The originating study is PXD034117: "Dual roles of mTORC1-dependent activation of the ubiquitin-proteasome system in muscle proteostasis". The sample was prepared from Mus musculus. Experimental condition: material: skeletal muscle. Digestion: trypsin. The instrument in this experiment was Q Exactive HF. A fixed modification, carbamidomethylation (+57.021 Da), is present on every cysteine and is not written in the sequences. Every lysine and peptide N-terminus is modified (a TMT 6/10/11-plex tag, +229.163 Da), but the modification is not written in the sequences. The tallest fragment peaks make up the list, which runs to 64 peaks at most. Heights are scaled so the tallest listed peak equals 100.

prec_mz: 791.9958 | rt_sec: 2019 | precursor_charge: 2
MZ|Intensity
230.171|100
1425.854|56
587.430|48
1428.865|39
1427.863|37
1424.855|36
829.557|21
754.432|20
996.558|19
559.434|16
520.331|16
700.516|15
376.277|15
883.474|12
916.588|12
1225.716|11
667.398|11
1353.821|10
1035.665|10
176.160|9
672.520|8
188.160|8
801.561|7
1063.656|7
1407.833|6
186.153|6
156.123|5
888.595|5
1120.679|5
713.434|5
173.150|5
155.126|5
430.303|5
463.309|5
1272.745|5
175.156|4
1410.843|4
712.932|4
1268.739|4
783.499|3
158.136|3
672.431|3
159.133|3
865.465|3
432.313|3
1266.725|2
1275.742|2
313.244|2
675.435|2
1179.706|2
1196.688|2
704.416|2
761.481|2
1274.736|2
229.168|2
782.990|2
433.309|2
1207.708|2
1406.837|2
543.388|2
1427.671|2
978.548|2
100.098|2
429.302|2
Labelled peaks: 376.277 [y1+ +K], 463.309 [y2+ +S], 520.331 [y3+ +G], 667.398 [y4+ +F], 754.432 [y5+ +S], 883.474 [y6+ +E], 996.558 [y7+ +I], 587.430 [b1+ +K], 700.516 [b2+ +I], 829.557 [b3+ +E], 916.588 [b4+ +S], 1063.656 [b5+ +F], 1120.679 [b6+ +G], 1207.708 [b7+ +S], 865.465 [y6-H2O+], 978.548 [y7-H2O+], 559.434 [a1+], 672.520 [a2+], 801.561 [a3+], 888.595 [a4+], 1035.665 [a5+], 782.990 [prec-H2O++], 230.171 [cleaved tag], 783.499 [prec-H2O++ isotope]
Best match: KIESFGSK [firm, 99%]
Molecular formula: C64[13C]12H126N13[15N]3O19 | Theoretical neutral mass: 1581.9699 Da | Precursor error: +4.5 ppm | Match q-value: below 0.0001 | Source protein: Peptidyl-prolyl cis-trans isomerase F, mitochondrial (Ppif, Q99KR7) | Protein's organism: Mus musculus